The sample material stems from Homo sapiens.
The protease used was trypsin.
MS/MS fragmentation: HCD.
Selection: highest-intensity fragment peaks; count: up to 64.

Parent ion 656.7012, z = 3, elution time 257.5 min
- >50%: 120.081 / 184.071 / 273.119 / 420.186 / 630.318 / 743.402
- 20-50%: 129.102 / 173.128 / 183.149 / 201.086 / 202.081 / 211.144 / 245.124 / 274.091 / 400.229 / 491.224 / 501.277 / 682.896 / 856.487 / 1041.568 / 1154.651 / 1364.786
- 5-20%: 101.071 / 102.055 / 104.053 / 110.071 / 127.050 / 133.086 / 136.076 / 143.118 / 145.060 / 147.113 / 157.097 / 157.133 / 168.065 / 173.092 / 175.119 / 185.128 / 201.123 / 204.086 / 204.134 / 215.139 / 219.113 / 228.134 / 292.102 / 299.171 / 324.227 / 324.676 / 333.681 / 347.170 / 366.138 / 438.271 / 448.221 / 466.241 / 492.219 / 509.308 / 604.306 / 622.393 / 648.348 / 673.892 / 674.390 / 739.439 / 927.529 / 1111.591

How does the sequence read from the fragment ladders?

The precursor ion at m/z 656.7012 carries charge 3+, so its neutral mass is 1967.082 Da.

Here is the y series, read from the C-terminus and starting from water plus a proton (19.018):
y1 175.119: +156.101 = R
y3 400.229: +225.110 = tentatively P + Q, order unknown
y4 501.277: +101.048 = T
y5 630.318: +129.041 = E
y6 743.402: +113.084 = L/I
y7 856.487: +113.085 = L/I
y(n) 1154.651: +298.164 = a gap (residues unknown)
y(n) 1364.786: +210.135 = tentatively L/I + P, order unknown
Delta mass, final y ion to intact peptide (MH+): 603.30 = a gap (residues unknown)

With a proton (1.007) as the starting point, the b ladder from the N-terminus reads:
b(n) 145.060: +144.053 = tentatively G + S, order unknown
b(n) 202.081: +57.021 = G
b(n) 273.119: +71.038 = A
b(n) 420.186: +147.067 = F
b(n) 491.224: +71.038 = A
b(n) 604.306: +113.082 = L/I
b(n) 927.529: +323.223 = a gap (residues unknown)
b(n) 1041.568: +114.039 = N

Given the precursor mass, the b ion at 927.529 and the y ion at 1154.651 break bonds that are 113.08 apart: L/I
Given the precursor mass, the b ion at 1041.568 and the y ion at 856.487 break bonds that are 71.04 apart: A

Reading, N- to C-terminus: [gap 144.053]GAFAL[gap 210.135]LNALLET[gap 225.110]R (unresolved stretches are given as masses). Mass does not tell L from I, so L stands for either.

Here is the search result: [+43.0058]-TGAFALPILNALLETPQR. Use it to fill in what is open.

144.053 Da is [+43.0058]-T, whose residues add up to 144.053.
210.135 Da is PI, whose residues add up to 210.137.
225.110 Da is PQ, whose residues add up to 225.111.
Total: 1967.084 Da calculated, 1967.082 Da from the precursor.

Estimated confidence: very strong, 99%
Fragment ions: b3 (273.119), y6 (743.402), b2-18 (184.071), imm(F) (120.081), y5 (630.318), b4 (420.186), b5 (491.224), y4 (501.277), y7 (856.487), y12^2 (682.896), b2 (202.081), int(LP-28) (183.149), int(LP) (211.144), a3 (245.124), b10 (1041.568), y3 (400.229), y10 (1154.651), y12 (1364.786), y1 (175.119), b1 (145.060), int(PILNA) (509.308), b9 (927.529), int(LPI) (324.227), imm(E) (102.055), int(PILNAL) (622.393), int(AF) (219.113), b6 (604.306), int(PILN) (438.271), y12-18^2 isotope (674.390), int(GAFA) (347.170), int(LNA) (299.171), int(LN) (228.134), int(AL) (185.128), y13^2 (739.439), imm(Q) (101.071), int(AL-28) (157.133), y12-18^2 (673.892)